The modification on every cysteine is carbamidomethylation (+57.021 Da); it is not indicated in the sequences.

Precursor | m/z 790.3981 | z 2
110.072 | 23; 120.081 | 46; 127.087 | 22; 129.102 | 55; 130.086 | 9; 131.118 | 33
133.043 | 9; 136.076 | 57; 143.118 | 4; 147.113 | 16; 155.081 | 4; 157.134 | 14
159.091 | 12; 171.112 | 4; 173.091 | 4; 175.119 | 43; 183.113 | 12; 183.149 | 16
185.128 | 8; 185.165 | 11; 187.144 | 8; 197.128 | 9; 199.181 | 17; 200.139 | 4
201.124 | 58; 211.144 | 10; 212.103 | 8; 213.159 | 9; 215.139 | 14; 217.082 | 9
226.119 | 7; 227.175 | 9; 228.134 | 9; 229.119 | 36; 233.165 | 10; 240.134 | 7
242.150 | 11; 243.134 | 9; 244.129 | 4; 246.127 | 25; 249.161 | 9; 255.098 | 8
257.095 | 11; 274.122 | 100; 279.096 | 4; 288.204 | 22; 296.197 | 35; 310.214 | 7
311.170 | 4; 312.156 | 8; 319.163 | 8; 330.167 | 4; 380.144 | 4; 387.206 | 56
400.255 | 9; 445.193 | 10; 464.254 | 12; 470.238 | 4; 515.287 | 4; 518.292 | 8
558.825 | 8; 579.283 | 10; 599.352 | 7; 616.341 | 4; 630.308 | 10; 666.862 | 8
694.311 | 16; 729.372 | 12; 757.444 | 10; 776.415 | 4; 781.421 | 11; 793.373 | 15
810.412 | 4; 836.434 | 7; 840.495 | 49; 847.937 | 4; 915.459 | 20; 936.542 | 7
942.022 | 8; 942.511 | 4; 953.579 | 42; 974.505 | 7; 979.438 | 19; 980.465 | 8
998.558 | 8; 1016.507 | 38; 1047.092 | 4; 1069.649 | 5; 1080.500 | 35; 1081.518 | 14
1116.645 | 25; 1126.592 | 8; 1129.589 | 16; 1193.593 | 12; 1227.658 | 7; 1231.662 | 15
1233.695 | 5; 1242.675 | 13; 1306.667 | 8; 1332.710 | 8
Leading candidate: LCLITWVDDAM(ox)VK 99%
Modified residues: oxidation on M11 | Molecular formula: C70H114N16O21S2 | Monoisotopic mass: 1578.7786 Da | Mass error: +1.9 ppm | Explained intensity: 34% | Source protein: ADF-H domain-containing protein (DPMN_051335, A0A9D4CIT1) | Species: Dreissena polymorpha
Fragment ions:
ion	m/z
b2	274.12
b3	387.21
y1-H2O	129.10
y9-CH4SO	1016.51
y9	1080.50
a2	246.13
y8-CH4SO	915.46
y8	979.44
y10-CH4SO	1129.59
y6	694.31
y1	147.11
y7	793.37
y11-CH4SO	1242.68
immonium W	159.09
y10	1193.59
y4	464.25
y6-CH4SO	630.31
y5	579.28
immonium C(cam)	133.04
y4-CH4SO	400.26
y1-NH3	130.09
y11	1306.67

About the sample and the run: Sample species: Dreissena polymorpha. For digestion, trypsin was used. What were the spectra measured on? Q Exactive.